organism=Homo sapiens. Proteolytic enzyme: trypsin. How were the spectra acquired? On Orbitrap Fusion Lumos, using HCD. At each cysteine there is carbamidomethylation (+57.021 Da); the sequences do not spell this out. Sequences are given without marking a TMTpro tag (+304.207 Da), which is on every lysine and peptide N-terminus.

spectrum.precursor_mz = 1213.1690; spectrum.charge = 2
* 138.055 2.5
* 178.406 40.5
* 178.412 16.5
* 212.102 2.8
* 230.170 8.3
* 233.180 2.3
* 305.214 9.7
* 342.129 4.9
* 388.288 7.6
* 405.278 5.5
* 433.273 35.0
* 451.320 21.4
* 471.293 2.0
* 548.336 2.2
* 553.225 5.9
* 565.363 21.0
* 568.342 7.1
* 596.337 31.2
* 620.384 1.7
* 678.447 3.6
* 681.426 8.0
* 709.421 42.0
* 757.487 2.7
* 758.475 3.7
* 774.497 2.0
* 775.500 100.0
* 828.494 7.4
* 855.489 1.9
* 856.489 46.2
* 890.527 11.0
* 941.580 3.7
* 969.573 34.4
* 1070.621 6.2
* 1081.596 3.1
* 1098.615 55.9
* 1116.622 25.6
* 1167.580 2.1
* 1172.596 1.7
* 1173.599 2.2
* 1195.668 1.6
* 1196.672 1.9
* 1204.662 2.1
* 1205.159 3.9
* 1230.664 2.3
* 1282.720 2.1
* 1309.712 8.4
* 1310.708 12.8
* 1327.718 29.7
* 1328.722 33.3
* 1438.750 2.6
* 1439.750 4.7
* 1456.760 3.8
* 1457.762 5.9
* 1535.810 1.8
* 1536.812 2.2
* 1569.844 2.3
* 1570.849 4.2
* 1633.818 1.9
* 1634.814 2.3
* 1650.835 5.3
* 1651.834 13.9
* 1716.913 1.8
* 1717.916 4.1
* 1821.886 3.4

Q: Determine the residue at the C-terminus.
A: That is lysine (K).

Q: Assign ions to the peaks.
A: y4+ (775.500), b6+ (1098.615), b4+ (856.489), b3+ (709.421), b1+ (433.273), b5+ (969.573), y9+ isotope (1328.722), b2+ (596.337), y9+ (1327.718), y7+ (1116.622), y1+ (451.320), y2+ (565.363), b8+ isotope (1310.708), y5+ (890.527), whole tag (305.214), b8+ (1309.712), a3+ (681.426), a4+ (828.494), a2+ (568.342), a6+ (1070.621), y10+ isotope (1457.762), internal PNPED (553.225), a1+ (405.278), b11+ (1650.835), internal PED (342.129), y11+ isotope (1570.849), parent-NH3++ isotope (1205.159), y10+ (1456.760), a5+ (941.580), y4-NH3+ (758.475), y3+ (678.447), b6-NH3+ (1081.596), internal PN (212.102), y4-H2O+ (757.487), y10-H2O+ (1438.750), b11-NH3+ isotope (1634.814), y11+ (1569.844), y8+ (1230.664), b10+ isotope (1536.812), y2-NH3+ (548.336), parent-NH3++ (1204.662), b11-NH3+ (1633.818), b7+ isotope (1196.672), y12+ (1716.913), b10+ (1535.810), b7+ (1195.668)

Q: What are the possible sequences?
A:
1. QYLFLEPNPEDPLNK	0.99

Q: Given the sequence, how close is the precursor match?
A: The theoretical m/z is 1213.1666, which gives an error of +2.0 ppm.

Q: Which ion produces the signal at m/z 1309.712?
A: At m/z 1309.712 the ion is b8+, which denotes the first 8 residues (QYLFLEPN), charge 1+.

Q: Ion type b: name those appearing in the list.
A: b1, b2, b3, b4, b5, b6, b7, b8, b10 and b11.